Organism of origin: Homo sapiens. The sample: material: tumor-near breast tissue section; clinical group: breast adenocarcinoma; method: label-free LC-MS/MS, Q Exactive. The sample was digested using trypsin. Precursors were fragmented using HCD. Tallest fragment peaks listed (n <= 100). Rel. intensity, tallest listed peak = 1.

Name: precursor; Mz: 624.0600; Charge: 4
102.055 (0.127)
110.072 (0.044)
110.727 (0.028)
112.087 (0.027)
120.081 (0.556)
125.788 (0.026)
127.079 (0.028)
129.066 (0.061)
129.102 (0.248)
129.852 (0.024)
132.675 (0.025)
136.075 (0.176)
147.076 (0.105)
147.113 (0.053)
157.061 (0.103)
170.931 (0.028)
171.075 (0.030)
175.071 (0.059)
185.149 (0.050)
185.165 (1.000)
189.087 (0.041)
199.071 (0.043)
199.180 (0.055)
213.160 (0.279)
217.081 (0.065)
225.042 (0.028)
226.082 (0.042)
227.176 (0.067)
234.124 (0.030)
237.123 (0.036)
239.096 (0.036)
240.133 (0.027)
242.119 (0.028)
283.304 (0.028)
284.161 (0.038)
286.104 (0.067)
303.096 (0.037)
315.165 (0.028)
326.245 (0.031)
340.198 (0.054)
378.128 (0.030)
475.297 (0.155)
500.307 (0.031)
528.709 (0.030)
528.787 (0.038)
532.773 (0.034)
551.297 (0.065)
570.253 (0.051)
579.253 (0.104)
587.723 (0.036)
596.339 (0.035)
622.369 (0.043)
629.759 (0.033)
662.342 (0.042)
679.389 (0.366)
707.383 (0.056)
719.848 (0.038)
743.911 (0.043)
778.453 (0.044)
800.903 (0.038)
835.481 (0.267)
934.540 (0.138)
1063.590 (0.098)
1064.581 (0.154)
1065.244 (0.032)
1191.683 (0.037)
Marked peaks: [(147.113, "y1 +K"), (475.297, "y4 +ATR"), (622.369, "y5 +F"), (679.389, "y6 +G"), (340.198, "y6²⁺"), (778.453, "y7 +V"), (835.481, "y8 +G"), (934.540, "y9 +V"), (1063.590, "y10 +E"), (1191.683, "y11 +K"), (596.339, "y11²⁺"), (800.903, "y14²⁺ +DYM"), (213.160, "b2 +LV"), (129.102, "y1-H2O"), (185.165, "a2"), (147.076, "int SS-CO"), (157.061, "int SS-H2O"), (175.071, "int SS"), (189.087, "int SE-CO"), (199.071, "int SE-H2O"), (217.081, "int SE"), (378.128, "int FDD"), (102.055, "imm. E"), (112.087, "imm. R-NH3"), (120.081, "imm. F"), (136.075, "imm. Y")]
Candidate peptides:
- LVSSENFDDYMKEVGVGFATRK picked at isotope +1 0.90
Chemical formula: C110H170N28O36S; Intensity explained: 71%; Bond coverage: 11 of 21; Source protein: Fatty acid-binding protein, adipocyte (FABP4, P15090); Taxon: Homo sapiens; Precursor neutral mass: 2492.211 Da (M+1 peak); Order not shown by the fragments: L1-V2, S3-D8, D9-M11, A19-R21